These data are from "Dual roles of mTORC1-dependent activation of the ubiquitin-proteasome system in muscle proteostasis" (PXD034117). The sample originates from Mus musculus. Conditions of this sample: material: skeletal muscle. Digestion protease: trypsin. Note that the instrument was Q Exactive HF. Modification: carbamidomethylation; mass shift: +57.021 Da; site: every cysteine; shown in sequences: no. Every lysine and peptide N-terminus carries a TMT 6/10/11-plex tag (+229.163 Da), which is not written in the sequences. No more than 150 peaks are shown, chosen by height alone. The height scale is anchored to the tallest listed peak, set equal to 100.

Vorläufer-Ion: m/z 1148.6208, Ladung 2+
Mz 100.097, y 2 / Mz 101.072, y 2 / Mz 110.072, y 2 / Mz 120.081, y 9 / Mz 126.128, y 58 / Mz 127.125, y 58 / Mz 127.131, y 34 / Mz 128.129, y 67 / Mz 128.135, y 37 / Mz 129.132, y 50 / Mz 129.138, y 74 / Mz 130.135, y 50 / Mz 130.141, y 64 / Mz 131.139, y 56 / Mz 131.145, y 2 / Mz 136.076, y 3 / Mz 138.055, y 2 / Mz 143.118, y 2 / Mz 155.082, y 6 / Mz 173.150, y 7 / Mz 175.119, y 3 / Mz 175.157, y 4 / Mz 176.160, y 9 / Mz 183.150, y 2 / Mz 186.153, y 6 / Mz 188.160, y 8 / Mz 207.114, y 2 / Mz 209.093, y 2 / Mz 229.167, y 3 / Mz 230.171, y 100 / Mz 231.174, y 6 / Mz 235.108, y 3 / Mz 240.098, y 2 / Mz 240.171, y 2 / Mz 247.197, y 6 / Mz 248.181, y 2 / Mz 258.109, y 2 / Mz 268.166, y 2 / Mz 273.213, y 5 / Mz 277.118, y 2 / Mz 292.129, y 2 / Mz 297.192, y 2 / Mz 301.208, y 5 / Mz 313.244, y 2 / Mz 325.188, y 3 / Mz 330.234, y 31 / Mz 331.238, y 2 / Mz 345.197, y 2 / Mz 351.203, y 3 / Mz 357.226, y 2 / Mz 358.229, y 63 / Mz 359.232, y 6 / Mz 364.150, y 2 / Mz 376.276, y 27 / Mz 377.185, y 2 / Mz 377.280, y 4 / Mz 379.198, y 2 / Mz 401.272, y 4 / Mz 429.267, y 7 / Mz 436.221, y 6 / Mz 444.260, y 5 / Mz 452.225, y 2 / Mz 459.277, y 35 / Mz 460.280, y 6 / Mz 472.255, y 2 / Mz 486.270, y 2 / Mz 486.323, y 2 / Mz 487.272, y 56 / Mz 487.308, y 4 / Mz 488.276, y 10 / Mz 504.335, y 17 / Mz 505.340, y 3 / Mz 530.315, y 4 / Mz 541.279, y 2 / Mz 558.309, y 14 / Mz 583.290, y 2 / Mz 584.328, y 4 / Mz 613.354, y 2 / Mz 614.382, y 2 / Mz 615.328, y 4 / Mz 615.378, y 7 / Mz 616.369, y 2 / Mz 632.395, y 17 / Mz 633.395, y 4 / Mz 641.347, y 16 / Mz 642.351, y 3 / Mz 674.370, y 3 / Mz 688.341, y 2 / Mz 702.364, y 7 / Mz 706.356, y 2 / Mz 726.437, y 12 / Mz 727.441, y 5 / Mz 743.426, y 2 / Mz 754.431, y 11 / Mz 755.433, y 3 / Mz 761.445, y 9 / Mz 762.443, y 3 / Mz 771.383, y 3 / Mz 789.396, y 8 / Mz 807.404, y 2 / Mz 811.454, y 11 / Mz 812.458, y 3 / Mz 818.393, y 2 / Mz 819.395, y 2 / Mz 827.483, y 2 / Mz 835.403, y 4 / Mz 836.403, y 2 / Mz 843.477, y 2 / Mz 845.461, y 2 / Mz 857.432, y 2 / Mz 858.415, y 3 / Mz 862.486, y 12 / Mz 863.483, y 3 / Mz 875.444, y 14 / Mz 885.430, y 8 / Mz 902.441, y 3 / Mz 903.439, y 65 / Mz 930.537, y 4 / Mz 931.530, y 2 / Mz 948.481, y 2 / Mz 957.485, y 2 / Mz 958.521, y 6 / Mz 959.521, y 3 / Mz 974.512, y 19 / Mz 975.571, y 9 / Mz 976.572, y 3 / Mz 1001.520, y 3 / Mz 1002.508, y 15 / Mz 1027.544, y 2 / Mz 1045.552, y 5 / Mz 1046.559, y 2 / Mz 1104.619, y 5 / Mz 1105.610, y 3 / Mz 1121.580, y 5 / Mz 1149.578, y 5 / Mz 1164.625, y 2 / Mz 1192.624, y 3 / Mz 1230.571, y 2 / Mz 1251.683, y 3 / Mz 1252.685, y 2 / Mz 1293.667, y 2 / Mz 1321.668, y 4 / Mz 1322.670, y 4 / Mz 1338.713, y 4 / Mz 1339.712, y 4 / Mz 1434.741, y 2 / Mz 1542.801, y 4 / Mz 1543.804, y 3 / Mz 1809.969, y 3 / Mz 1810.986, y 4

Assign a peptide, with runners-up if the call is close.
QEPGLGFSFELTEQQK
P(correct): 99%
Runners-up: none close

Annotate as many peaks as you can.
101.072  immonium Q
120.081  immonium F
126.128  reporter ion
127.125  reporter ion
127.131  reporter ion
128.129  reporter ion
128.135  reporter ion
129.132  reporter ion
129.138  reporter ion
130.135  reporter ion
130.141  reporter ion
131.139  reporter ion
131.145  reporter ion
155.082  internal PG
207.114  internal FS-CO
230.171  tag ion
231.174  tag ion M+1
235.108  internal FS
240.098  internal EQ-H2O
258.109  internal EQ
268.166  internal PGL
277.118  internal FE
292.129  internal GFS
325.188  internal PGLG
330.234  a1
331.238  a1 M+1
358.229  b1
359.232  b1 M+1
364.150  internal SFE
376.276  y1
377.280  y1 M+1
459.277  a2
460.280  a2 M+1
472.255  internal PGLGF
486.323  y2-H2O
487.272  b2
487.308  y2-NH3
488.276  b2 M+1
504.335  y2
505.340  y2 M+1
584.328  b3
613.354  a4
614.382  y3-H2O
632.395  y3
633.395  y3 M+1
641.347  b4
642.351  b4 M+1
726.437  a5
727.441  a5 M+1
743.426  y4-H2O
754.431  b5
755.433  b5 M+1
761.445  y4
762.443  y4 M+1
811.454  b6
812.458  b6 M+1
845.461  y5-NH3
862.486  y5
863.483  y5 M+1
958.521  b7
959.521  b7 M+1
975.571  y6
976.572  y6 M+1
1027.544  b8-H2O
1045.552  b8
1046.559  b8 M+1
1104.619  y7
1164.625  a9
1192.624  b9
1251.683  y8
1252.685  y8 M+1
1293.667  a10
1321.668  b10
1322.670  b10 M+1
1338.713  y9
1339.712  y9 M+1
1434.741  b11
1542.801  y11
1543.804  y11 M+1
1809.969  y14
1810.986  y14 M+1

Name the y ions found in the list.
y1, y2, y3, y4, y5, y6, y7, y8, y9, y11 and y14.